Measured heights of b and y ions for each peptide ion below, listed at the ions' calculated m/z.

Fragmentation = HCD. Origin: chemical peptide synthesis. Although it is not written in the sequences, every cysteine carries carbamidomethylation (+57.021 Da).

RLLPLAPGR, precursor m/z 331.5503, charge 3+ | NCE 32
165.100 18 y3++
175.119 25 y1
232.140 14 y2
240.668 2 b4++
270.192 12 b2
329.193 63 y3
383.277 100 b3
400.230 31 y4
480.329 3 b4
513.314 8 y5
593.413 30 b5
610.367 2 y6
664.450 2 b6

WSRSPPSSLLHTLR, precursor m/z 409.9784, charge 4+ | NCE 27
175.119 11 y1
259.130 2 b4++
263.658 32 y4++
288.203 7 y2
307.656 19 b5++
320.200 15 y5++
341.870 3 y9+++
356.182 2 b6++
374.221 6 y10+++
376.742 7 y6++
389.251 43 y3
420.259 14 y7++
430.220 4 b3
455.265 7 y12+++
463.775 35 y8++
484.276 100 y13+++
512.301 47 y9++
517.252 15 b4
526.310 74 y4
560.827 8 y10++
604.343 1 y11++
639.394 33 y5
752.478 9 y6
839.510 10 y7
885.421 1 b8
926.542 13 y8
1023.595 2 y9

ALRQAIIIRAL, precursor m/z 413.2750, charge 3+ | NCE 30
132.102 1 y1
185.128 3 b2
203.139 2 y2
235.148 3 b4++
270.666 7 b5++
293.208 2 y5++
341.230 6 b3
359.240 12 y3
469.288 14 b4
472.324 69 y4
518.343 2 b9++
527.348 11 y9++
540.325 67 b5
583.890 6 y10++
585.408 100 y5
653.409 29 b6
698.492 9 y6
766.493 2 b7

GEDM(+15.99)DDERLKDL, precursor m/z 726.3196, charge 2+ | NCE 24
132.102 1 y1
187.071 11 b2
247.129 8 y2
302.098 10 b3
375.224 15 y3
449.134 6 b4
482.669 1 b8++
488.308 6 y4
539.211 2 b9++
564.161 9 b5
575.774 28 y9++
603.259 44 b10++
633.288 58 y10++
644.409 10 y5
660.772 100 b11++
679.188 10 b6
697.809 5 y11++
773.452 18 y6
808.230 3 b7
888.479 11 y7
964.331 7 b8
1003.505 10 y8
1077.415 21 b9
1150.541 2 y9
1205.510 5 b10
1265.568 4 y10

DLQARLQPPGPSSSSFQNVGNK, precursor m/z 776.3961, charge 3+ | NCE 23
229.118 1 b2
318.177 4 y3
413.233 3 b7++
461.759 5 b8++
510.285 1 b9++
531.289 2 y5
538.796 2 b10++
584.315 1 b5
626.302 7 y12++
659.347 2 y6
697.399 2 b6
703.339 1 y14++
751.865 100 y15++
806.416 2 y7
825.458 65 b7
893.448 3 y8
980.480 3 y9
986.006 3 y19++
1005.506 2 b19++
1050.035 2 y20++
1067.512 2 y10
1076.585 4 b10
1154.544 1 y11
1251.596 2 y12
1308.618 2 y13
1405.671 3 y14
1502.723 1 y15

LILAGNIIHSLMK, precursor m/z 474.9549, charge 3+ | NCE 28
147.113 9 y1
227.175 36 b2
278.153 6 y2
340.259 4 b3
391.237 3 y3
421.252 2 y7++
478.269 16 y4
506.784 32 y9++
542.303 52 y10++
582.361 1 b6
598.845 100 y11++
615.328 20 y5
655.387 7 y12++
728.412 27 y6
841.496 7 y7
955.539 3 y8
1012.561 19 y9
1083.598 9 y10

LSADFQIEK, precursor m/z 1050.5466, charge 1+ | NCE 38
147.113 34 y1
201.123 55 b2
272.160 8 b3
387.187 100 b4
389.239 33 y3
517.298 15 y4
534.256 27 b5
662.314 22 b6
664.366 14 y5

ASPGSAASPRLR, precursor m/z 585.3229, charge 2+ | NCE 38
159.076 4 b2
175.119 14 y1
288.203 2 y2
313.151 6 b4
350.217 2 y6++
385.735 3 y7++
400.183 2 b5
429.251 3 y8++
457.762 5 y9++
471.220 1 b6
498.267 6 b11++
506.288 100 y10++
541.357 4 y4
549.804 18 y11++
628.389 4 y5
699.426 7 y6
770.463 4 y7
857.495 4 y8
882.443 2 b10
914.517 8 y9
995.527 2 b11
1011.569 5 y10

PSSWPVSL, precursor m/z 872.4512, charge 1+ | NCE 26
185.092 3 b2
219.134 4 y2
272.124 12 b3
415.255 100 y4
458.203 37 b4
555.256 10 b5
601.334 15 y5
654.325 21 b6
688.366 2 y6
741.357 16 b7

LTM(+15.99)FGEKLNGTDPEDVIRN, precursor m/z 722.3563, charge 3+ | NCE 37
133.061 16 y1
215.139 10 b2
289.162 8 y2
362.174 4 b3
402.246 10 y3
421.722 20 y7++
501.314 28 y4
554.279 2 b10++
616.341 30 y5
735.881 3 y13++
745.384 22 y6
842.437 100 y7
902.447 4 y16++
957.464 10 y8
1058.511 3 y9
1115.533 8 y10
1229.576 11 y11
1342.660 5 y12

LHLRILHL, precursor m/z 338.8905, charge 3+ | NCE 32
132.102 29 y1
248.168 26 y4++
251.150 73 b2
260.671 22 b4++
269.161 43 y2
317.213 34 b5++
326.219 14 y5++
364.234 10 b3
373.755 4 b6++
382.245 4 y3
382.761 18 y6++
442.285 2 b7++
451.290 20 y7++
495.329 2 y4
520.335 58 b4
633.419 100 b5
651.430 29 y5
746.504 16 b6
764.514 23 y6

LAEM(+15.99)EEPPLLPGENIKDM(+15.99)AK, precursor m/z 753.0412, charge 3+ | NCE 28
147.113 2 y1
185.128 9 b2
314.171 6 b3
365.185 3 y3
461.206 6 b4
480.212 2 y4
511.253 2 y9++
559.779 45 y10++
590.249 5 b5
608.307 3 y5
616.321 7 y11++
719.292 13 b6
721.391 8 y6
769.916 100 y14++
816.344 6 b7
834.437 6 y15++
835.434 5 y7
898.959 6 y16++
964.477 1 y8
972.476 5 y17++
1021.498 3 y9
1026.481 10 b9
1036.998 2 y18++
1118.551 32 y10
1139.565 6 b10
1231.635 3 y11

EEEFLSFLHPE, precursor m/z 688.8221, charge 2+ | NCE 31
245.113 29 y2
259.092 32 b2
382.172 42 y3
388.135 26 b3
495.256 13 y4
535.203 7 b4
642.325 26 y5
729.357 100 y6
842.441 57 y7
989.509 27 y8
1118.552 15 y9